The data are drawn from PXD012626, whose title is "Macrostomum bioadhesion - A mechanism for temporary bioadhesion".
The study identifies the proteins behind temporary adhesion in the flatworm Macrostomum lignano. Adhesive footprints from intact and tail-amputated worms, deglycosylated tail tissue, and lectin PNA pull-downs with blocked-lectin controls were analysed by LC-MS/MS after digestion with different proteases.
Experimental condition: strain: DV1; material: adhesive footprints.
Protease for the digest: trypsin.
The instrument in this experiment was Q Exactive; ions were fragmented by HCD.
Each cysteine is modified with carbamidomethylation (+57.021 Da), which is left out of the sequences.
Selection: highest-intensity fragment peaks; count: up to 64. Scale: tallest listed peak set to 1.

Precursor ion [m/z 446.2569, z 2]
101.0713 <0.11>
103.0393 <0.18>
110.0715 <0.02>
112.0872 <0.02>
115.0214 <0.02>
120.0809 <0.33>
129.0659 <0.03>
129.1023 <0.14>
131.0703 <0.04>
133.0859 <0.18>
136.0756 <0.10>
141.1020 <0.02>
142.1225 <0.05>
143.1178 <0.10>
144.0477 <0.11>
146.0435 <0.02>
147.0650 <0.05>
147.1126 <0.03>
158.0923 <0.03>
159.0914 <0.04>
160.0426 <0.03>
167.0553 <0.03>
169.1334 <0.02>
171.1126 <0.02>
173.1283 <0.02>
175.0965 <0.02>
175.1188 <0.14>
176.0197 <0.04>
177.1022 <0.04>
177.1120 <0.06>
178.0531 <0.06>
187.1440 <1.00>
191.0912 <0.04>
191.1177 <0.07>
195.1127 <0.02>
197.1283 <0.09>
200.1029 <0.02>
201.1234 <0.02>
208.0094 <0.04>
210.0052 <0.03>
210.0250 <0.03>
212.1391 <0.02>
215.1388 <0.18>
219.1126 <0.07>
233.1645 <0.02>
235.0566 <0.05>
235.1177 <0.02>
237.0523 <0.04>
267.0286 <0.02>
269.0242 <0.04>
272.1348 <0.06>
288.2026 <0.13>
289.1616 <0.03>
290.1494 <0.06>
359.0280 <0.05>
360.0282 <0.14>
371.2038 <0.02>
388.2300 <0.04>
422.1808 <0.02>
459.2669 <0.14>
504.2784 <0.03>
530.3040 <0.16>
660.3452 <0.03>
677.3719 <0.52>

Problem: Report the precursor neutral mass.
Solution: With 1.00728 as the proton mass, (m/z − 1.00728) × 2 = 890.499 Da.

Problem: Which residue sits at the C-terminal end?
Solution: Residue: arginine (R).

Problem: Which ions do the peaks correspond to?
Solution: 175.1188 is y1; 289.1616 is y2; 388.2300 is y3; 459.2669 is y4; 530.3040 is y5; 677.3719 is y6; 215.1388 is b2; 504.2784 is b5; 158.0923 is y1-NH3; 272.1348 is y2-NH3; 371.2038 is y3-NH3; 660.3452 is y6-NH3; 197.1283 is b2-H2O; 187.1440 is a2; 143.1178 is int. AV-CO; 171.1126 is int. AV; 191.1177 is int. FA-CO; 219.1126 is int. FA; 290.1494 is int. FAA; 112.0872 is Imm-R-NH3; 120.0809 is Imm-F

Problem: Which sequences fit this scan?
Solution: TIFAAVNR (99%)

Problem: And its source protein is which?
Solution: SUEL-type lectin domain-containing protein (BOX15_Mlig000911g9, A0A267DD95), residues 1323 to 1330 (shared; other genes: 2).

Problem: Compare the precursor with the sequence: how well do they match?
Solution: The theoretical value, m/z 446.2560, yields a relative error of +2.1 ppm.

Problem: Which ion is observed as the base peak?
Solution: That's a2 at m/z 187.1440, in other words the first 2 residues (TI), charge 1+, minus CO.